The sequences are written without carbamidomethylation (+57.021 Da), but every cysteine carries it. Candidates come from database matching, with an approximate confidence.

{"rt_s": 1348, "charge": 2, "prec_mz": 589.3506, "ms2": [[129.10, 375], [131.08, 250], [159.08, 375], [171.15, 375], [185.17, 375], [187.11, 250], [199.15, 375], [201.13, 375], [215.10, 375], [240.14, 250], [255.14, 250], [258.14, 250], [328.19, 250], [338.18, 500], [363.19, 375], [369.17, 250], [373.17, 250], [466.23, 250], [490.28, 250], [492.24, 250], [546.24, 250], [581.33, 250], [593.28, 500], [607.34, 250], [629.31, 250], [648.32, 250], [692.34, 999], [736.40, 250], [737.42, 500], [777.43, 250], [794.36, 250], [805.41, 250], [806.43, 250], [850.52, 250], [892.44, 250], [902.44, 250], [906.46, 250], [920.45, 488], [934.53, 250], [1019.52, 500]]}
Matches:
* VVELGVTHVPK, probability 0.90
PTMs: none; Theoretical neutral mass: 1176.6867 Da; Precursor error: -0.0 ppm; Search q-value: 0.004; Measured neutral mass: 1176.687 Da
Peak labels: 129.10 [y1-H2O], 171.15 [a2], 199.15 [b2], 328.19 [b3], 490.28 [y9(2+)], 737.42 [y7], 850.52 [y8], 934.53 [b9]

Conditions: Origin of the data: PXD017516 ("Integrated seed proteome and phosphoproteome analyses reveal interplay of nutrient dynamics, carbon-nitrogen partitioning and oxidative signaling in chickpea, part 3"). In terms of species, the sample is from Cicer arietinum. Phosphoproteome study of chickpea seeds across three sequential developmental phases (nutrient synthesis, accumulation and utilization), spanning the photoheterotrophic developing seed to mature and germinating seeds. TiO2-enriched phosphopeptides from each phase were analysed in triplicate. The protease here was trypsin. Mass spectrometer: TripleTOF 6600.